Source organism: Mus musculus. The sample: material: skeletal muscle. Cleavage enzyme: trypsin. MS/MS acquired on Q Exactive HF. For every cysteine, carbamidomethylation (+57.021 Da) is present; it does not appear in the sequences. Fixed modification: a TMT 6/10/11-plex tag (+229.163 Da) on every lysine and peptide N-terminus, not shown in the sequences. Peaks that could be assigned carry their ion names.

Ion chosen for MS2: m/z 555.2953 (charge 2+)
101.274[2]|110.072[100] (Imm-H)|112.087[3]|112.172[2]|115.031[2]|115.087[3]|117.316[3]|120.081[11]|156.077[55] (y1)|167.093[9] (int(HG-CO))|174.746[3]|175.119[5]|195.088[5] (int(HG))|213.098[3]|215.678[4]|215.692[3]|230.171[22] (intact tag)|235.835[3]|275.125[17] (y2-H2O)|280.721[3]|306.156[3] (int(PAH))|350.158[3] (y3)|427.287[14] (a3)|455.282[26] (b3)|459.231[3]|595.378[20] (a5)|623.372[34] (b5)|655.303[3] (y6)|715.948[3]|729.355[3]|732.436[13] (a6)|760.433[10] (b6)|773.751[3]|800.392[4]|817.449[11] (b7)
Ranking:
1) GPAPAHGHH [very likely]
Chemical formula: C46[13C]4H73N16[15N]O12
Precursor error: +2.8 ppm
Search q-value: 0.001
Protein's organism: Mus musculus
Observed mass: 1108.576 Da
Order not fixed by the main ion series: G1-A3, P4-A5